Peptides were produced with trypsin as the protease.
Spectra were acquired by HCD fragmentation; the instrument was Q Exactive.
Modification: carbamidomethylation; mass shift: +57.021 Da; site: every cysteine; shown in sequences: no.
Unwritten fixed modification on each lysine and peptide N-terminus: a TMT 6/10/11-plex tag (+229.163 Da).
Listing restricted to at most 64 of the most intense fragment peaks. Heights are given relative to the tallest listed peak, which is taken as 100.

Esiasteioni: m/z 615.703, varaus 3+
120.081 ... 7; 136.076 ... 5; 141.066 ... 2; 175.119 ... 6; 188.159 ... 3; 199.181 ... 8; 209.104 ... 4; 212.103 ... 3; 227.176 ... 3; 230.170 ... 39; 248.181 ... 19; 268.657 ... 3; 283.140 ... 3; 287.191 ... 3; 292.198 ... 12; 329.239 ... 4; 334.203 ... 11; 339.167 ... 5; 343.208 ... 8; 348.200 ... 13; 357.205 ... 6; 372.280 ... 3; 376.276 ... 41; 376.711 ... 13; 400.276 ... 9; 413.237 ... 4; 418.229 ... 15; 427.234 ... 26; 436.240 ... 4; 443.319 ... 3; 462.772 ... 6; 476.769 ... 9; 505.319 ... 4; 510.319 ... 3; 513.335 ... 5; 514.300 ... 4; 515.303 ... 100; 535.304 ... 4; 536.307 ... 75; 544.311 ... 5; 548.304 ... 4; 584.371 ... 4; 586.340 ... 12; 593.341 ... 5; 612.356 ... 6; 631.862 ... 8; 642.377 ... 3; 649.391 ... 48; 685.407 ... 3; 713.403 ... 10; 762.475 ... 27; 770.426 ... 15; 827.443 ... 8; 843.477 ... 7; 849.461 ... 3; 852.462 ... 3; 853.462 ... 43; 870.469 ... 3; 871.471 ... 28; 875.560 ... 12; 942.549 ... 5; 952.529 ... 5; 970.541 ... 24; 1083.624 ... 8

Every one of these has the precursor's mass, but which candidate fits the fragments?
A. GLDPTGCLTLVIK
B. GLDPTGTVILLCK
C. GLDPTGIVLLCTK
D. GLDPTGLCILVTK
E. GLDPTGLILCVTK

Answer: B (GLDPTGTVILLCK). Tally of matched b and y ions: 7 for A, 15 for B, 7 for C, 7 for D and 7 for E.

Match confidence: firm
What each peak is:
- int(IL-CO), 199.181
- int(IL), 227.176
- intact tag, 230.170
- y2²⁺, 268.657
- b1, 287.191
- a2, 372.280
- y1, 376.276
- b2, 400.276
- b3, 515.303
- y2, 536.307
- b4, 612.356
- y3, 649.391
- a5, 685.407
- b5, 713.403
- y4, 762.475
- b6, 770.426
- a7, 843.477
- b7-H2O, 853.462
- b7, 871.471
- y5, 875.560
- a8, 942.549
- b8-H2O, 952.529
- b8, 970.541
- b9, 1083.624